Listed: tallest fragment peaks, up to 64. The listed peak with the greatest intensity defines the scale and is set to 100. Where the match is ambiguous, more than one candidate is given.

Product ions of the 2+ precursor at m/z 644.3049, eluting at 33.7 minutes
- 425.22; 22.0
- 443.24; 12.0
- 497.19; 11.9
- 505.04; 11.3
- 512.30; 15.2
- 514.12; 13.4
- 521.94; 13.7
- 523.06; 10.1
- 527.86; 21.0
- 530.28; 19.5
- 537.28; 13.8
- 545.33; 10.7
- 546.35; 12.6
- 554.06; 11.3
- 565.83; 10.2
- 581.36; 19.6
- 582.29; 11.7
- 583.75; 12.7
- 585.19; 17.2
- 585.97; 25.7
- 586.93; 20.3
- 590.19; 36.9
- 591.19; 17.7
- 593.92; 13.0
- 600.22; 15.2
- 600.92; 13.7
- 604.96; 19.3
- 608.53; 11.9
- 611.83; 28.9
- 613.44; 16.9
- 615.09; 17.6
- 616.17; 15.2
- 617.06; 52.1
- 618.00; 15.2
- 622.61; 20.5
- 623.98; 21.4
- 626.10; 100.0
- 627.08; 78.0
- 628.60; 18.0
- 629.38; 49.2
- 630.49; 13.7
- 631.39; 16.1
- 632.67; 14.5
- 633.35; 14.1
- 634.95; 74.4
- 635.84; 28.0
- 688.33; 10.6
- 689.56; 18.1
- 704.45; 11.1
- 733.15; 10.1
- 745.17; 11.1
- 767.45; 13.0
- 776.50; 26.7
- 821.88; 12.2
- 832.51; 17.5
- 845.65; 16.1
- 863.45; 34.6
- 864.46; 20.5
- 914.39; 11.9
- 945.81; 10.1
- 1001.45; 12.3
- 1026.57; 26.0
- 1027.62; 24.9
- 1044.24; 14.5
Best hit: FNYSSVM[Oxidation]QAPK
Match confidence: confident, 99%
Elemental formula: C57H86N14O18S
Calculated monoisotopic mass: 1286.5965 Da
Error: -1.0 ppm
Explained intensity: 23%
Neutral mass: 1286.595 Da
What each peak is:
443.24 → y4
590.19 → y5
689.56 → y6
776.50 → y7
863.45 → y8
1026.57 → y9
425.22 → b3
512.30 → b4
634.95 → precursor-H2O(2+)
591.19 → y5 isotope
864.46 → y8 isotope

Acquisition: The digestion used trypsin. Instrument: LTQ Orbitrap Velos, CID. Expect fragment mass errors of up to 0.5 m/z.